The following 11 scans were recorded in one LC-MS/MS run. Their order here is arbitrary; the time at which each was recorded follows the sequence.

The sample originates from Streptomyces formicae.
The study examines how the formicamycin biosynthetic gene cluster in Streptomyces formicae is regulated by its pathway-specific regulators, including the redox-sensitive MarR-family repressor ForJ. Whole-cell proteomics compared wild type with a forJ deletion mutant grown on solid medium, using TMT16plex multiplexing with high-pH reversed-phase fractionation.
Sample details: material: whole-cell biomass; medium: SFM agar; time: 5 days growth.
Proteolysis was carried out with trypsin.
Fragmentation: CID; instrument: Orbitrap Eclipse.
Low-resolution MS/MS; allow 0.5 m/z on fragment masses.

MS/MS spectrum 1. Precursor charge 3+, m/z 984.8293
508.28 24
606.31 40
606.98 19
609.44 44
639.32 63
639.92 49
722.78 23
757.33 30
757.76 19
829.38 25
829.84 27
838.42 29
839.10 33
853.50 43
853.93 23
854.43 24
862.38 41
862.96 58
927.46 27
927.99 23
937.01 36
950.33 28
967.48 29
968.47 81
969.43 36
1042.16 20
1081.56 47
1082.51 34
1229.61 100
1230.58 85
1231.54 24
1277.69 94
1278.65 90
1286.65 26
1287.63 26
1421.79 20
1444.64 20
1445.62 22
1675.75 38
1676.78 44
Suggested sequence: [TMTpro]-YTSAC[Carbamidomethyl]QTIGGTSGSPVIDDETGK[TMTpro]
Confidence: almost certain
Peak identities: y2 508.28, y3 609.44, y5 853.50, y6 968.47, y7 1081.56, y9 1277.69, y9^2 639.32, y11 1421.79, y15^2 862.38, b8 1229.61, b9 1286.65, b11 1444.64, b11^2 722.78, b14 1675.75, b14^2 838.42, b12-H2O^2 757.33, b14-H2O^2 829.38, b16-H2O^2 927.46, y6 isotope 969.43, y7 isotope 1082.51, b8 isotope 1230.58, y9 isotope 1278.65, b9 isotope 1287.63, b11 isotope 1445.62, b14 isotope 1676.78
Eluted at 63.4 min

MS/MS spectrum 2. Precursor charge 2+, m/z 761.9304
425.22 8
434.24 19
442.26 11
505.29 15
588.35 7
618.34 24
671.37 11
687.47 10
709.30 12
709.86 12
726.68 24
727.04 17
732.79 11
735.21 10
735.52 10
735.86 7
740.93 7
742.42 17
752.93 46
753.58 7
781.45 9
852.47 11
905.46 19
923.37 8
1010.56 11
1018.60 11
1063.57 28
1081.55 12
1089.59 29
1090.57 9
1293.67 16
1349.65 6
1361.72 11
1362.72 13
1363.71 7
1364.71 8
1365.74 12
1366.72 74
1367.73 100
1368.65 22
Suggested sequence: [TMTpro]-EALYAASAPGLR
Confidence: almost certain
Peak identities: y4 442.26, y7 671.37, y8 742.42, y9 905.46, y10 1018.60, y11 1089.59, b1 434.24, b2 505.29, b3 618.34, b4 781.45, b5 852.47, b6 923.37, b7 1010.56, b8 1081.55, y4-NH3 425.22, b8-H2O 1063.57, precursor-H2O^2 752.93, y11 isotope 1090.57
Eluted at 64.1 min

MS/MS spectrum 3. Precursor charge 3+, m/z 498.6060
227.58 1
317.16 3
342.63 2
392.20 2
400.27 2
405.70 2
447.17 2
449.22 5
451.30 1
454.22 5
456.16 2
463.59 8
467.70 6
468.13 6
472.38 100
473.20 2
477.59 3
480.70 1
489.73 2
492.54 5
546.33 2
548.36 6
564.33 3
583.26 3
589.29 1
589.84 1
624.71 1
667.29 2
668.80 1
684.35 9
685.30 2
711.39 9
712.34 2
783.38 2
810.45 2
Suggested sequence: [TMTpro]-TASFVTEHAAR
Confidence: almost certain
Peak identities: y3 317.16, y4 454.22, y5 583.26, y6 684.35, y6^2 342.63, y7 783.38, b3 564.33, b4 711.39, b5 810.45, b3-H2O 546.33, a2 449.22, precursor-H2O^3 492.54, y6 isotope 685.30, b4 isotope 712.34
Eluted at 48.9 min

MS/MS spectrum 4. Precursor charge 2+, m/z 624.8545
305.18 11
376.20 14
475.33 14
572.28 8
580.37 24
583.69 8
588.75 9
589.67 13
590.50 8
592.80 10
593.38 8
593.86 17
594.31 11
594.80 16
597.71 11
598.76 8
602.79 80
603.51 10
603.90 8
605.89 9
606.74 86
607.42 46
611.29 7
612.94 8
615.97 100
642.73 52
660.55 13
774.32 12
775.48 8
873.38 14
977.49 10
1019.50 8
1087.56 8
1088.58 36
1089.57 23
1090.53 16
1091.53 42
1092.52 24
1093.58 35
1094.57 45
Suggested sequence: [TMTpro]-AVYHTTPR
Confidence: almost certain
Peak identities: y5 611.29, y6 774.32, y7 873.38, b1 376.20, b2 475.33, b6 977.49, y5-H2O 593.38, y5-NH3 594.31, precursor-H2O^2 615.97
Eluted at 35.4 min

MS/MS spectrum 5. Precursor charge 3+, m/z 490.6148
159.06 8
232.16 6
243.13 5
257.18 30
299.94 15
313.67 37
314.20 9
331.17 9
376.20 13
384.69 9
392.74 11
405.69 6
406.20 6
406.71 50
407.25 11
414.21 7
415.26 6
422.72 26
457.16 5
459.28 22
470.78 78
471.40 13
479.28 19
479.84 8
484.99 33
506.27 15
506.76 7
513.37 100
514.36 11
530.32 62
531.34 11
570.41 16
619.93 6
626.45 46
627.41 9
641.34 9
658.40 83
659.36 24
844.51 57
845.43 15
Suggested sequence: [TMTpro]-AHIWQAQVGR
Confidence: almost certain
Peak identities: y2 232.16, y3 331.17, y4 459.28, y5 530.32, y6 658.40, y7 844.51, y7^2 422.72, y8^2 479.28, b1 376.20, b2 513.37, b3 626.45, b3^2 313.67, b4^2 406.71, b5^2 470.78, b6^2 506.27, b7^2 570.41, b8^2 619.93, y6-NH3 641.34, b2^2 or y5-NH3^2 257.18, precursor-H2O^3 484.99, W immonium 159.06, b2 isotope 514.36, y5 isotope 531.34, b3 isotope 627.41, y6 isotope 659.36, y7 isotope 845.43
Eluted at 54.6 min

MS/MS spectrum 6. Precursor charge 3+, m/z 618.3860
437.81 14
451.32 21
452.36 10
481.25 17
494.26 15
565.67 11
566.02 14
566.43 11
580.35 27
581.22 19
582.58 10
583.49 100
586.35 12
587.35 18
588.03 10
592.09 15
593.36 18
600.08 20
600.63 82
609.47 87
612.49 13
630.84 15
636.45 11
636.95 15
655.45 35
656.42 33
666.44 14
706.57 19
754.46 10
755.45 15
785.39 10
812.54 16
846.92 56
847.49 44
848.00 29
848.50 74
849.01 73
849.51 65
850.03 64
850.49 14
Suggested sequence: [TMTpro]-HK[TMTpro]LGSEAAK[TMTpro]
Confidence: almost certain
Peak identities: y1 451.32, y3 593.36, y8^2 706.57, b2^2 437.81, b6^2 630.84, b7^2 666.44, precursor-H2O^3 612.49
Eluted at 43.5 min

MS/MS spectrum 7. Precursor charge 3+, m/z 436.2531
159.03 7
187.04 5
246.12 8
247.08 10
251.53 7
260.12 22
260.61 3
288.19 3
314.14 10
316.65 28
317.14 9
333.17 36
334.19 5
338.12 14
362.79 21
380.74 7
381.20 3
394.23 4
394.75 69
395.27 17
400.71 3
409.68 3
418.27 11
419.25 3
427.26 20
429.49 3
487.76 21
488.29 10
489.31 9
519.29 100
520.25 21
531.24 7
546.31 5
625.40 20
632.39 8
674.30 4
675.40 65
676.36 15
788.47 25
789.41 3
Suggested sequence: [TMTpro]-LAGEIWSAR
Confidence: almost certain
Peak identities: y2 246.12, y3 333.17, y4 519.29, y4^2 260.12, y5 632.39, y5^2 316.65, y6^2 381.20, y7^2 409.68, b1 418.27, b3 546.31, b4 675.40, b4^2 338.12, b5 788.47, b5^2 394.75, b6^2 487.76, b7^2 531.24, y7-H2O^2 400.71, W immonium 159.03, b1 isotope 419.25, y4 isotope 520.25, b4 isotope 676.36, b5 isotope 789.41
Eluted at 75.2 min

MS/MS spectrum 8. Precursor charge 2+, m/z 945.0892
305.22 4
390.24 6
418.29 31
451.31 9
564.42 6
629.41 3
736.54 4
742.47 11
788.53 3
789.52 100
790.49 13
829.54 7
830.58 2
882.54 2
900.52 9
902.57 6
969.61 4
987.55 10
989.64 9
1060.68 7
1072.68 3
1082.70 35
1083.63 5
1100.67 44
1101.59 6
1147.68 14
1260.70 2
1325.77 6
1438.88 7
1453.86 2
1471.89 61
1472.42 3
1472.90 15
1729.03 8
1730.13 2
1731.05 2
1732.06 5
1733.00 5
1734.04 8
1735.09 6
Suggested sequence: [TMTpro]-LPNISASIPQLK[TMTpro]
Confidence: almost certain
Peak identities: y1 451.31, y2 564.42, y4 789.52, y5 902.57, y6 989.64, y7 1060.68, y8 1147.68, y9 1260.70, y11 1471.89, y11^2 736.54, b1 418.29, b3 629.41, b4 742.47, b5 829.54, b6 900.52, b7 987.55, b8 1100.67, b10 1325.77, b11 1438.88, y11-H2O 1453.86, b6-H2O 882.54, b7-H2O 969.61, b8-H2O 1082.70, a1 390.24, a8 1072.68, y4 isotope 790.49, b5 isotope 830.58, b8 isotope 1101.59
Eluted at 87.9 min

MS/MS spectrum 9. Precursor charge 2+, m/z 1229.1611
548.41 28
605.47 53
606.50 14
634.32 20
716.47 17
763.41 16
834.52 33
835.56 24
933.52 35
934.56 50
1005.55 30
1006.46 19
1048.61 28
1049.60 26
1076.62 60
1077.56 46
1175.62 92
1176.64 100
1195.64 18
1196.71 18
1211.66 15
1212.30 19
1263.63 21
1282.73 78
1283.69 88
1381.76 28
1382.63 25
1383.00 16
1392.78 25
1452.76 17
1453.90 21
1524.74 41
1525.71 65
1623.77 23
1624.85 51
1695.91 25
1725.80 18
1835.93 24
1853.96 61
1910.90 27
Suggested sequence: [TMTpro]-SLEENQAVSFDVTQGPK[TMTpro]
Confidence: almost certain
Peak identities: y2 548.41, y3 605.47, y5 834.52, y6 933.52, y7 1048.61, y8 1195.64, y9 1282.73, y10 1381.76, y11 1452.76, b3 634.32, b4 763.41, b6 1005.55, b7 1076.62, b8 1175.62, b11 1524.74, b12 1623.77, y4-NH3 716.47, b10-NH3 1392.78, b14-NH3 1835.93, y3 isotope 606.50, b6 isotope 1006.46, b7 isotope 1077.56, y10 isotope 1382.63
Eluted at 71.7 min

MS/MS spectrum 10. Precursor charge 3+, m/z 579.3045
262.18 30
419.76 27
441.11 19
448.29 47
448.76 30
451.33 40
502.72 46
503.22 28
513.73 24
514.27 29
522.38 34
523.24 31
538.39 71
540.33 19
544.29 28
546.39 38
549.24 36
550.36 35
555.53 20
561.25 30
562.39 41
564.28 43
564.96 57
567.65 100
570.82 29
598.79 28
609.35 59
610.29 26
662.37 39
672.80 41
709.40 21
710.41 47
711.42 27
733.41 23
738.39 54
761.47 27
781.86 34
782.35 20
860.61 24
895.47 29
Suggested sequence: [TMTpro]-VAAYEGMTSFLSR
Confidence: almost certain
Peak identities: y2 262.18, y4 522.38, y5 609.35, y6 710.41, b3 546.39, b4 709.40, b5^2 419.76, b6 895.47, b6^2 448.29, b7^2 513.73, b8^2 564.28, b12^2 781.86, b8-H2O^2 555.53, b9-H2O^2 598.79, y5 isotope 610.29, y6 isotope 711.42
Eluted at 86.5 min

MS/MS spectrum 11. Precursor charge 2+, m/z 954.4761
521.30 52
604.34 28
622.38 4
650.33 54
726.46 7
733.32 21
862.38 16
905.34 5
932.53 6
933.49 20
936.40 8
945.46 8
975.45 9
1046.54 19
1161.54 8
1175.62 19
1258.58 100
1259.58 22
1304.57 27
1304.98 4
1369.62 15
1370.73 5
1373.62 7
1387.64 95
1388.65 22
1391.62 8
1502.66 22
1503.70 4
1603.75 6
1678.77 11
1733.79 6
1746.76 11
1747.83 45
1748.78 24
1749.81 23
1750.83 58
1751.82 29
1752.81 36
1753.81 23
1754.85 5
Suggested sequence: [TMTpro]-TDEPWIEESWVGR
Confidence: almost certain
Peak identities: y5 604.34, y6 733.32, y7 862.38, y8 975.45, y9 1161.54, y10 1258.58, y11 1387.64, y12 1502.66, b2 521.30, b3 650.33, b5 933.49, b6 1046.54, b7 1175.62, b8 1304.57, b9 1391.62, b12 1733.79, y11-H2O 1369.62, b9-H2O 1373.62, a3 622.38, a5 905.34, precursor-H2O^2 945.46, y10 isotope 1259.58, y11-H2O isotope 1370.73, y11 isotope 1388.65, y12 isotope 1503.70
Eluted at 81.5 min